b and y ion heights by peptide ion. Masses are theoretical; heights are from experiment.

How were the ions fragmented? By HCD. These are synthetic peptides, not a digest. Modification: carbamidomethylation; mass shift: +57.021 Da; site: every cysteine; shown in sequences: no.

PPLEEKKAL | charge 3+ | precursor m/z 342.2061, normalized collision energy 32
(132.102, 919) y1
(195.113, 253) b2
(203.139, 391) y2
(308.197, 540) b3
(331.234, 1000) y3
(411.740, 172) b7^2+
(415.753, 310) y7^2+
(437.239, 896) b4
(447.258, 80) b8^2+
(459.329, 667) y4
(464.279, 529) y8^2+
(566.282, 161) b5
(588.372, 299) y5
(694.377, 126) b6
(717.414, 874) y6
(830.498, 575) y7

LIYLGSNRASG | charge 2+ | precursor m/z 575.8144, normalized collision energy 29
(163.071, 20) y2
(227.175, 530) b2
(390.239, 350) b3
(462.730, 150) y9^2+
(503.323, 20) b4
(504.252, 40) y5
(519.272, 20) y10^2+
(591.284, 110) y6
(648.306, 1000) y7
(761.390, 450) y8
(924.453, 950) y9
(988.557, 20) b9
(1037.537, 40) y10

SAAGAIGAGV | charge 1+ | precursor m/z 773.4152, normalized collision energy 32
(287.135, 80) b4
(358.172, 1000) b5
(416.250, 350) y5
(471.256, 260) b6
(528.278, 280) b7
(599.315, 190) b8
(615.346, 200) y8
(656.336, 190) b9

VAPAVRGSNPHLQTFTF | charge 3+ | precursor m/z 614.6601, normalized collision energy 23
(166.086, 1000) y1
(171.113, 320) b2
(267.134, 610) y2
(414.202, 20) y3
(543.794, 30) b11^2+
(600.336, 30) b12^2+
(664.365, 120) b13^2+
(714.889, 200) b14^2+
(787.907, 30) y14^2+
(788.423, 470) b15^2+
(836.434, 810) y15^2+
(838.947, 630) b16^2+
(852.469, 30) b9
(871.952, 50) y16^2+

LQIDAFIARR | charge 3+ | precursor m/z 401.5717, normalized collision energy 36
(175.119, 510) y1
(242.150, 150) b2
(258.174, 50) y4^2+
(331.220, 20) y2
(331.708, 110) y5^2+
(367.227, 1000) y6^2+
(402.257, 120) y3
(424.741, 270) y7^2+
(481.283, 290) y8^2+
(515.341, 90) y4
(545.312, 90) y9^2+
(662.410, 60) y5
(733.447, 50) y6
(848.474, 60) y7

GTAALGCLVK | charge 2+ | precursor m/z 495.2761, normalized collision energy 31
(147.113, 480) y1
(159.076, 200) b2
(230.114, 130) b3
(246.181, 110) y2
(301.151, 230) b4
(345.204, 120) y6^2+
(359.265, 60) y3
(380.723, 20) y7^2+
(414.235, 40) b5
(519.296, 100) y4
(576.317, 1000) y5
(689.401, 680) y6
(760.439, 540) y7
(831.476, 400) y8

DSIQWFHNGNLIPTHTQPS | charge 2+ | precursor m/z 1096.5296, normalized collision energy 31
(106.050, 50) y1
(203.066, 50) b2
(203.103, 260) y2
(316.150, 130) b3
(331.161, 80) y3
(432.209, 20) y4
(444.209, 250) b4
(569.268, 200) y5
(600.265, 30) b10^2+
(630.288, 210) b5
(656.807, 20) b11^2+
(670.315, 40) y6
(708.355, 40) y13^2+
(767.368, 1000) y7
(777.357, 110) b6
(874.929, 60) y15^2+
(880.452, 100) y8
(880.929, 70) b15^2+
(914.416, 240) b7
(931.453, 200) b16^2+
(938.958, 30) y16^2+
(993.536, 20) y9
(995.500, 270) y17^2+
(1028.458, 150) b8
(1039.016, 20) y18^2+
(1044.008, 20) b18^2+
(1085.480, 60) b9
(1107.579, 20) y10
(1164.601, 90) y11
(1199.523, 180) b10
(1278.644, 110) y12
(1312.607, 430) b11
(1415.703, 180) y13
(1425.691, 810) b12
(1562.771, 80) y14
(1623.791, 30) b14
(1748.850, 30) y15
(1760.850, 20) b15

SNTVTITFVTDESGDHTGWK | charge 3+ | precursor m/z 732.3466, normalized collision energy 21
(147.113, 10) y1
(202.082, 240) b2
(303.130, 160) b3
(402.198, 70) b4
(503.246, 20) b5
(616.763, 30) y11^2+
(666.297, 40) y12^2+
(739.831, 90) y13^2+
(790.355, 270) y14^2+
(800.369, 20) y7
(846.897, 170) y15^2+
(887.401, 30) y8
(897.421, 1000) y16^2+
(946.955, 360) y17^2+
(997.479, 460) y18^2+
(1016.443, 10) y9
(1131.470, 20) y10
(1232.518, 40) y11
(1331.586, 10) y12

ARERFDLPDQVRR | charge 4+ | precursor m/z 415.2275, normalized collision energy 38
(175.119, 240) y1
(228.146, 30) b2
(257.148, 80) b4^2+
(257.480, 20) y6^3+
(279.677, 400) y4^2+
(337.191, 40) y5^2+
(357.188, 30) b3
(385.717, 270) y6^2+
(388.196, 1000) b6^2+
(434.574, 30) y10^3+
(442.259, 170) y7^2+
(444.738, 150) b7^2+
(477.588, 60) y11^3+
(493.264, 20) b8^2+
(499.773, 50) y8^2+
(550.778, 190) b9^2+
(573.307, 40) y9^2+
(614.807, 30) b10^2+
(770.427, 20) y6